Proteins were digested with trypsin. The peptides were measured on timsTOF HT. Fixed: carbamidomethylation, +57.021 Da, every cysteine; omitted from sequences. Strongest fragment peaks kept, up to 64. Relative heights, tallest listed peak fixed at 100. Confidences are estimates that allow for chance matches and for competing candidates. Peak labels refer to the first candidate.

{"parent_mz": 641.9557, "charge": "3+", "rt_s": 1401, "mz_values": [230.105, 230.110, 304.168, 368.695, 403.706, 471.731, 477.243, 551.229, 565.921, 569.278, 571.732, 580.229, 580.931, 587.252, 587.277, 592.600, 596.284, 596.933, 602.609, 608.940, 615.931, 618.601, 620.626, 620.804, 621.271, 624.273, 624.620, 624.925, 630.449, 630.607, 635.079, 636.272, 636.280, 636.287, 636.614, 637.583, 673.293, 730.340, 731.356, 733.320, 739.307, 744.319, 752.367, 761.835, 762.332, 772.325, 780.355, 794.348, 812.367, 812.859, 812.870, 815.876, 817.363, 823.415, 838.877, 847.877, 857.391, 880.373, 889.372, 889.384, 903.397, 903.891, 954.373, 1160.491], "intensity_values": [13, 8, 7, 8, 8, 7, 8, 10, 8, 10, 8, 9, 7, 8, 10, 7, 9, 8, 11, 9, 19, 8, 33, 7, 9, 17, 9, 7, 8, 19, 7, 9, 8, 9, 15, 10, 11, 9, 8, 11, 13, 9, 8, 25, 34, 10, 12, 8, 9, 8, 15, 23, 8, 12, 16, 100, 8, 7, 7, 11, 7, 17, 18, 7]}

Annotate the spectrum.
794.348 [y6] | 954.373 [y7] | 551.229 [y8(2+)] | 636.280 [y10(2+)] | 733.320 [y12(2+)] | 761.835 [y13(2+)] | 812.367 [y14(2+)] | 847.877 [y15(2+)] | 230.110 [b2] | 596.284 [b6] | 752.367 [b8] | 823.415 [b9] | 772.325 [b14(2+)] | 889.372 [b16(2+)] | 780.355 [y14-CH4SO(2+)] | 815.876 [y15-CH4SO(2+)] | 838.877 [y15-H2O(2+)] | 903.397 [y16-NH3(2+)] | 636.272 [b7-NH3] | 880.373 [b16-H2O(2+)] | 762.332 [y13(2+)+i] | 812.870 [y14(2+)+i]

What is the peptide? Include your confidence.
* TQATGHGVAFCM[+15.9949]HEYAK	99%

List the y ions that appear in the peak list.
y6, y7, y8, y10, y12, y13, y14 and y15.

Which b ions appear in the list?
b2, b6, b8, b9, b14 and b16.

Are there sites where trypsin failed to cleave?
None were missed.